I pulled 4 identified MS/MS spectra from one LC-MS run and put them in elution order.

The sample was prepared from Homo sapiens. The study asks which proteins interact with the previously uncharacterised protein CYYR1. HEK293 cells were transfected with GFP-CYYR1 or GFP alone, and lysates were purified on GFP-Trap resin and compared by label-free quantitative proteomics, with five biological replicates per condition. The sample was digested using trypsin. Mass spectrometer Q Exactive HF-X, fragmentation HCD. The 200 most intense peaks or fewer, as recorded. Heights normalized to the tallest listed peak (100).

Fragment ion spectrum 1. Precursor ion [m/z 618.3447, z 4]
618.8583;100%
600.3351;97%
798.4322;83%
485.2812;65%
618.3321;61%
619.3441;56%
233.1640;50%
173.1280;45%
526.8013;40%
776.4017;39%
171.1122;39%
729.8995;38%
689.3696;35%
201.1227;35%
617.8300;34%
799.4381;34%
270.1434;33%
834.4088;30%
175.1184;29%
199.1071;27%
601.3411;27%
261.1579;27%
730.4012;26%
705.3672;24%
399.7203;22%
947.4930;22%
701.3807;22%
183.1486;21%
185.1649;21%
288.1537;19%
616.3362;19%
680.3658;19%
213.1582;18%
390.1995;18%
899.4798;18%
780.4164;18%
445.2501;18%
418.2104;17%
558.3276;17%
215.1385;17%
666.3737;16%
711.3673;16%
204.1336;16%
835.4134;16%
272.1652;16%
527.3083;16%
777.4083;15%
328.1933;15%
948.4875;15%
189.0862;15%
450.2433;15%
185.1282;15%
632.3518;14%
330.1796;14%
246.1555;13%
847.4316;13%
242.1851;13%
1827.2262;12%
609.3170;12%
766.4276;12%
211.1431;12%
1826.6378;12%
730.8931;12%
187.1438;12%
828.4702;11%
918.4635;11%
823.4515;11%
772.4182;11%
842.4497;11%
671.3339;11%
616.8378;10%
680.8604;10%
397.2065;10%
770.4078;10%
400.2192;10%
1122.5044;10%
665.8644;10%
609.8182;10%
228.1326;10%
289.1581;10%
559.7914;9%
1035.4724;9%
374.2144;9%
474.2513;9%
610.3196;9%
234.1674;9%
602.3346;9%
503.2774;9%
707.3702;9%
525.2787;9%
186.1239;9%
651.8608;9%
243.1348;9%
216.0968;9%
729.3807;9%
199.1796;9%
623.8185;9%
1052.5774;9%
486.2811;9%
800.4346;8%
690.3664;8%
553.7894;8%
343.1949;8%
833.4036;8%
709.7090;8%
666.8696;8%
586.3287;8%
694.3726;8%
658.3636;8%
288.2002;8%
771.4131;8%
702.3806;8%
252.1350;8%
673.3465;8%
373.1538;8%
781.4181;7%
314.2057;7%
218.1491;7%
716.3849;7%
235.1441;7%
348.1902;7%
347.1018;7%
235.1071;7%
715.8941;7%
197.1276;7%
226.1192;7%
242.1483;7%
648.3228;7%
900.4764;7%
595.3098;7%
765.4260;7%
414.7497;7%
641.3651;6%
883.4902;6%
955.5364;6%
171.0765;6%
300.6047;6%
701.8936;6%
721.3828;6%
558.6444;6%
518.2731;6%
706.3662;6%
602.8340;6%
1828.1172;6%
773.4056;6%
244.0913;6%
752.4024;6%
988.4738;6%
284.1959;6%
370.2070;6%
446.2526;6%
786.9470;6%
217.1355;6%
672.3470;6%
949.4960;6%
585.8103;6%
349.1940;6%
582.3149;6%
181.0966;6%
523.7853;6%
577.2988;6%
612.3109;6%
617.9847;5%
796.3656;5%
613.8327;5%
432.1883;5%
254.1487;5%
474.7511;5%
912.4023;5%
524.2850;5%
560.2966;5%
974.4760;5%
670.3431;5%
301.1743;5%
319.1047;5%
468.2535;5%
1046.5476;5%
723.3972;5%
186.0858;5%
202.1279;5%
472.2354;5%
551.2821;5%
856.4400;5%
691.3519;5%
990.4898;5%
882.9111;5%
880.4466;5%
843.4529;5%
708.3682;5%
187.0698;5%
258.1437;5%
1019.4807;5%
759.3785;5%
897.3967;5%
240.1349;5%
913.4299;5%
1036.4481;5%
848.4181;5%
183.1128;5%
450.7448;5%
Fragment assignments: y2 = 204.1336, y4 = 390.1995, y5 = 503.2774, y6 = 600.3351, y7 = 701.3807, y8 = 798.4322, y8++ = 399.7203, y9 = 899.4798, y9++ = 450.2433, b2 = 242.1851, b6 = 671.3339, b10++ = 559.7914, b11++ = 616.3362, b12++ = 665.8644, b14++ = 729.8995, y2-H2O = 186.1239, y8-H2O = 780.4164, b5-NH3++ = 270.1434, b10-NH3++ = 551.2821, b14-NH3++ = 721.3828, int. VAG = 228.1326, int. AGI = 242.1483, int. ADG = 244.0913, int. LVA = 284.1959, int. AGIT = 343.1949, int. TPTP = 397.2065, int. PTPLGE = 595.3098, y8++ isotope = 400.2192, y9++ isotope = 450.7448, b10++ isotope = 560.2966, y6 isotope = 601.3411, b11++ isotope = 616.8378, y7 isotope = 702.3806, b14++ isotope = 730.4012, y8-H2O isotope = 781.4181, y8 isotope = 799.4381, y8 2nd isotope = 800.4346, y9 isotope = 900.4764
Candidate: LKDQADGKYVLVAGITPTPLGEGK
Certainty: confident, 99%
Share of listed intensity explained: 25%
Bonds covered: 13 of 23
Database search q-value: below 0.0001
Order not fixed by the main ion series: L1-K2, D3-D6, G7-V10, A13-G14, G21-E22, G23-K24

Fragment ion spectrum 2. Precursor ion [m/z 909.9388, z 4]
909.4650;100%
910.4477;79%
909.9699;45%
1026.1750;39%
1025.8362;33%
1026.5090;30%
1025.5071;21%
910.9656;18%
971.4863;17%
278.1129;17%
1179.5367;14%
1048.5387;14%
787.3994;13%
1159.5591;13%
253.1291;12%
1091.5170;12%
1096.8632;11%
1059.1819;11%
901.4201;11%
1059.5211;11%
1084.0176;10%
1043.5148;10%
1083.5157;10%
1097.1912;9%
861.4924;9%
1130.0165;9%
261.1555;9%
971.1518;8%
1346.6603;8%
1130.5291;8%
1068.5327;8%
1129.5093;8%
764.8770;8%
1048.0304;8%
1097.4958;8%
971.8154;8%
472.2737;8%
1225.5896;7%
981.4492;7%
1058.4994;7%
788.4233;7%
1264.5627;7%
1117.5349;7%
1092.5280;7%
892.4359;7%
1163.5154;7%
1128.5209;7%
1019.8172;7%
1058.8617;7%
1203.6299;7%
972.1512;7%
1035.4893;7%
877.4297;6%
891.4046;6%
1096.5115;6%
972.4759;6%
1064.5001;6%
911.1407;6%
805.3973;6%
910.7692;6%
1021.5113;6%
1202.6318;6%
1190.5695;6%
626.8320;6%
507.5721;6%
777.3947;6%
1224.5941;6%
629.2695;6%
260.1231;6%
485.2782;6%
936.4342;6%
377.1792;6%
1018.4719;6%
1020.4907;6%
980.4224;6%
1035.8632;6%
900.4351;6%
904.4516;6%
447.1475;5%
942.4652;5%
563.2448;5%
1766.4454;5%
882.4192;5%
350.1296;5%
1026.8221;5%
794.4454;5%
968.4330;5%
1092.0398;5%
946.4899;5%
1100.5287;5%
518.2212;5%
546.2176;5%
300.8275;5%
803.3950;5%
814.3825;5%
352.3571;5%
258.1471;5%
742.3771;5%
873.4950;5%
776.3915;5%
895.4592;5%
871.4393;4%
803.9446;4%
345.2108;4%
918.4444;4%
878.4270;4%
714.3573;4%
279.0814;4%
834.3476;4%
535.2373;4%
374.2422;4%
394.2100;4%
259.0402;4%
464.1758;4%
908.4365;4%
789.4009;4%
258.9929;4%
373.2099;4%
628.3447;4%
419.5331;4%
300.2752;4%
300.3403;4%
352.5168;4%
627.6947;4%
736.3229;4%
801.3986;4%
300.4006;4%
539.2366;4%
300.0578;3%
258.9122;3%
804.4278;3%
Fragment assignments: y2 = 261.1555, y3 = 374.2422, y7 = 873.4950, y13++ = 803.9446, y17++ = 1048.0304, y20++ = 1224.5941, y24+++ = 971.1518, y25+++ = 1025.5071, b3 = 350.1296, b4 = 464.1758, b5 = 563.2448, b4-NH3 = 447.1475, b5-NH3 = 546.2176, y24+++ isotope = 971.4863, y24+++ 2nd isotope = 971.8154, y24+++ 3rd isotope = 972.1512, y25+++ isotope = 1025.8362, y25+++ 2nd isotope = 1026.1750, y25+++ 3rd isotope = 1026.5090, y17++ isotope = 1048.5387
Candidate: GEYNVYSTFQSHEPEFDYLKSLEIEEKINK
Certainty: fairly confident, 90%
Share of listed intensity explained: 20%
Bonds covered: 10 of 29
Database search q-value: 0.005
Order not fixed by the main ion series: G1-Y3, S7-Q10, S11-E13, P14-D17, Y18-E23, I24-K27, N29-K30

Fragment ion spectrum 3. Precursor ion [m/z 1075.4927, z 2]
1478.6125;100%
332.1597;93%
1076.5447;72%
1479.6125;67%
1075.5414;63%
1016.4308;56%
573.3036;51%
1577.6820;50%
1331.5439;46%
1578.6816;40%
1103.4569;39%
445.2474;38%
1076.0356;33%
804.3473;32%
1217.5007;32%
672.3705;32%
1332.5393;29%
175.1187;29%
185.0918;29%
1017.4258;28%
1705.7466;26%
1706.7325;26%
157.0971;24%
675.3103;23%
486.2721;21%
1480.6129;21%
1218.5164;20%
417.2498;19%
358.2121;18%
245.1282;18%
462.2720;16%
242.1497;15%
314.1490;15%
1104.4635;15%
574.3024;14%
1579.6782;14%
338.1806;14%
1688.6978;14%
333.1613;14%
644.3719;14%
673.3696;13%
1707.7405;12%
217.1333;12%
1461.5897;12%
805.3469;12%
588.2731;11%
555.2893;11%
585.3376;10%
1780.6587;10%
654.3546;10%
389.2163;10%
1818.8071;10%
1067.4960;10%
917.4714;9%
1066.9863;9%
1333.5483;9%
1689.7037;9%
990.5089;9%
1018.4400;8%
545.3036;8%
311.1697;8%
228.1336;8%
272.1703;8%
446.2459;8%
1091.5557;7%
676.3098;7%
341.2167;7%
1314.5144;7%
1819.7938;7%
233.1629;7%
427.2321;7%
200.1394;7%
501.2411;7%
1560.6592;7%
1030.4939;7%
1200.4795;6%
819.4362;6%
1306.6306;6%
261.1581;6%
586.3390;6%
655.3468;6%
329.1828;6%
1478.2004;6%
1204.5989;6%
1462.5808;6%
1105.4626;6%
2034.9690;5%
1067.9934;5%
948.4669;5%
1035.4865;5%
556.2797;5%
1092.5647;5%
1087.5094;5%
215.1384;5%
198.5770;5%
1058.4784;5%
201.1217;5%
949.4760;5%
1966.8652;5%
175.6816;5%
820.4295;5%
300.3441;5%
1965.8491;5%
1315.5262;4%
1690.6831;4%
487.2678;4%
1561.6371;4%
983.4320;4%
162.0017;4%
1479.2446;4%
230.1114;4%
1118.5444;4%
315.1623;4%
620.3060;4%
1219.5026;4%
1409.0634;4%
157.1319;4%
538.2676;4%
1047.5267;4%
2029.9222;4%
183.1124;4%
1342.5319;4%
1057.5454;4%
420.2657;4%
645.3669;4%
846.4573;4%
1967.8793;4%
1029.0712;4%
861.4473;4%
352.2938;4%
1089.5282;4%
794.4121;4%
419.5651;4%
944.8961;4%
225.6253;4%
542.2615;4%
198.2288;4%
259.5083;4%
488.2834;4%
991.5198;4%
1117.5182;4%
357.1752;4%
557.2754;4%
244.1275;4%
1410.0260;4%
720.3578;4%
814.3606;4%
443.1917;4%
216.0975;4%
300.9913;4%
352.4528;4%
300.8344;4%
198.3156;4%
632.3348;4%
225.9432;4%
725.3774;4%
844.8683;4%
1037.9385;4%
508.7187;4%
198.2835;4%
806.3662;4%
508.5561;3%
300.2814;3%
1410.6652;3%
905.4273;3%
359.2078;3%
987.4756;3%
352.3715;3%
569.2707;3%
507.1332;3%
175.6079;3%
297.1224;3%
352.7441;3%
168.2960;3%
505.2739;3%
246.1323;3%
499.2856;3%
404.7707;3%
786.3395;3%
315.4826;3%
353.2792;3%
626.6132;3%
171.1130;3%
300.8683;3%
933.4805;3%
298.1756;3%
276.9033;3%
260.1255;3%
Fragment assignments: y1 = 175.1187, y2 = 338.1806, y3 = 501.2411, y4 = 588.2731, y5 = 675.3103, y6 = 804.3473, y8 = 1016.4308, y9 = 1103.4569, y10 = 1217.5007, y11 = 1331.5439, y12 = 1478.6125, y13 = 1577.6820, y14 = 1705.7466, y15 = 1818.8071, b2 = 185.0918, b3 = 332.1597, b4 = 445.2474, b5 = 573.3036, b6 = 672.3705, b7 = 819.4362, b8 = 933.4805, b9 = 1047.5267, y6-H2O = 786.3395, y10-NH3 = 1200.4795, y11-NH3 = 1314.5144, y12-NH3 = 1461.5897, y13-NH3 = 1560.6592, y14-NH3 = 1688.6978, y14-NH3++ = 844.8683, b3-H2O = 314.1490, b4-H2O = 427.2321, b5-H2O = 555.2893, b5-NH3 = 556.2797, b6-H2O = 654.3546, b6-NH3 = 655.3468, b9-NH3 = 1030.4939, b10-NH3 = 1117.5182, a2 = 157.0971, a4 = 417.2498, a5 = 545.3036, a6 = 644.3719, precursor-NH3++ = 1066.9863, int. QV-CO = 200.1394, int. PF-CO = 217.1333, int. QV = 228.1336, int. FL-CO = 233.1629, int. LQ = 242.1497, int. PF = 245.1282, int. FL = 261.1581, int. LQV = 341.2167, int. PFL = 358.2121, int. FLQ = 389.2163, int. PFLQ = 486.2721, int. FLQV = 488.2834, int. PFLQV = 585.3376, int. PF isotope = 246.1323, b3 isotope = 333.1613, b5 isotope = 574.3024, int. PFLQV isotope = 586.3390, b6 isotope = 673.3696, y5 isotope = 676.3098, y6 isotope = 805.3469, y8 isotope = 1017.4258, precursor-NH3++ isotope = 1067.4960, precursor-NH3++ 2nd isotope = 1067.9934, y9 isotope = 1104.4635, y9 2nd isotope = 1105.4626, y11-NH3 isotope = 1315.5262, y11 isotope = 1332.5393, y11 2nd isotope = 1333.5483, y12-NH3 isotope = 1462.5808, y12 isotope = 1479.6125, y12 2nd isotope = 1480.6129, y13 isotope = 1578.6816, y13 2nd isotope = 1579.6782, y14-NH3 isotope = 1689.7037
Candidate: SPFLQVFNNSPDESSYYR
Certainty: confident, 99%
Share of listed intensity explained: 67%
Bonds covered: 15 of 17
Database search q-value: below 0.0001
Order not fixed by the main ion series: S1-P2, P11-D12

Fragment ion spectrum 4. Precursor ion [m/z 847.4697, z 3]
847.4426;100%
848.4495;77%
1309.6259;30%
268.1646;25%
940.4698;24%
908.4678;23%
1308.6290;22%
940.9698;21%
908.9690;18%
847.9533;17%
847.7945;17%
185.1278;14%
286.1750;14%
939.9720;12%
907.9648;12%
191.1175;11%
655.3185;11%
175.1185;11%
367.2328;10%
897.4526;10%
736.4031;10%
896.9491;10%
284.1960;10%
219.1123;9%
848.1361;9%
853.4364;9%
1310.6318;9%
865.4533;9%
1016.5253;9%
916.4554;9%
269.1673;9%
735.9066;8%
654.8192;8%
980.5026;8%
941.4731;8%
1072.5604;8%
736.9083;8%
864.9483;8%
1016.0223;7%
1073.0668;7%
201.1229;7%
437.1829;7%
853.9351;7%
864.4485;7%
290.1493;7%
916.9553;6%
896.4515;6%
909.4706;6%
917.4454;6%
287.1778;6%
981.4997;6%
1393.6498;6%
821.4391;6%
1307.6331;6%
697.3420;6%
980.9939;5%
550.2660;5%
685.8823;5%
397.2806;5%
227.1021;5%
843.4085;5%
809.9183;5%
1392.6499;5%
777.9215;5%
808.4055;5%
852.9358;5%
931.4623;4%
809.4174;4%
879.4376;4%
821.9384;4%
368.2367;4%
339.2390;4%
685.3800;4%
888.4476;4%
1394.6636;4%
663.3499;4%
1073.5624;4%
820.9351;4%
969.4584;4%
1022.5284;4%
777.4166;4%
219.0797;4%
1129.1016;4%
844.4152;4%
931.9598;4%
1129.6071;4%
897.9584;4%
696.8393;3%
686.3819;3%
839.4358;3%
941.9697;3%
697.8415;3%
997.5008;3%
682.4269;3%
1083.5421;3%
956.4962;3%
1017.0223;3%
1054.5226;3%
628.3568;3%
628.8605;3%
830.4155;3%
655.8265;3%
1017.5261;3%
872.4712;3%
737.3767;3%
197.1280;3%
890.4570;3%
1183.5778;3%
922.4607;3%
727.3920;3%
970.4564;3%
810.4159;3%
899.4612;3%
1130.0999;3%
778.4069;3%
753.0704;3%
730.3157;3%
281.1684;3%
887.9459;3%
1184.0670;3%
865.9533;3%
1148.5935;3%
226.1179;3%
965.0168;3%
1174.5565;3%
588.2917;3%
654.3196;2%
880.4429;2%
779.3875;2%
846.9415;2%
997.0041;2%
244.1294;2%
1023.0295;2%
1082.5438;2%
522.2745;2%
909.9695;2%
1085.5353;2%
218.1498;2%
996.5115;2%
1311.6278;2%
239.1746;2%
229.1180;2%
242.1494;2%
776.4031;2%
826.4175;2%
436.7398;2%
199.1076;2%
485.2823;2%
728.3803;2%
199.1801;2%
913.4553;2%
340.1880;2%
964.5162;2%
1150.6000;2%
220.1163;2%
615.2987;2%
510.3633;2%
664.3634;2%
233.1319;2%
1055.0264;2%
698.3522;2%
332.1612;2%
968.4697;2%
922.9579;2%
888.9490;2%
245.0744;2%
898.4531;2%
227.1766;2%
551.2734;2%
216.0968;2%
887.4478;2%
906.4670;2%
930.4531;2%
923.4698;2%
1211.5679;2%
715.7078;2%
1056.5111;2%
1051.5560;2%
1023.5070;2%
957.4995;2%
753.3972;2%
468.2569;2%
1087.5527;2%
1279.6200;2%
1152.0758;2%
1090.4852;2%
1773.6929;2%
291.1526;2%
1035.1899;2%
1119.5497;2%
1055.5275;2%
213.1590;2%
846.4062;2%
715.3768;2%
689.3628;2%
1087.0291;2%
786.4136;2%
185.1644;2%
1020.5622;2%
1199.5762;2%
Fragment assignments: y1 = 175.1185, y4++ = 281.1684, y7 = 872.4712, y7++ = 436.7398, y15++ = 887.9459, y16++ = 916.4554, y17++ = 980.5026, y18++ = 1016.0223, y19++ = 1072.5604, y20++ = 1129.1016, y20+++ = 753.0704, b2 = 185.1278, b3 = 284.1960, b4 = 397.2806, b5 = 510.3633, y13-NH3++ = 779.3875, y14-H2O++ = 843.4085, y15-NH3++ = 879.4376, y15++ isotope = 888.4476, y15++ 2nd isotope = 888.9490, y16++ isotope = 916.9553, y18++ isotope = 1016.5253, y18++ 2nd isotope = 1017.0223, y18++ 3rd isotope = 1017.5261, y19++ isotope = 1073.0668, y19++ 2nd isotope = 1073.5624, y20++ isotope = 1129.6071, y20++ 2nd isotope = 1130.0999
Candidate: ALVILAKGAEEMETVIPVDVMRR
Certainty: fairly confident, 90%
Share of listed intensity explained: 13%
Bonds covered: 10 of 22
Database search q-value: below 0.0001
Order not fixed by the main ion series: A1-L2, A9-I16, P17-D19, V20-R22
Further peaks fit a co-eluting peptide: AFAM[Oxidation]IIDKLEEDISSSM[Oxidation]TNSTAASRPPVTLR (4+), giving b2 = 219.1123, b3 = 290.1493, b4 = 437.1829, b5 = 550.2660, b6 = 663.3499, y6 = 682.4269, b8 = 906.4670, b10 = 1148.5935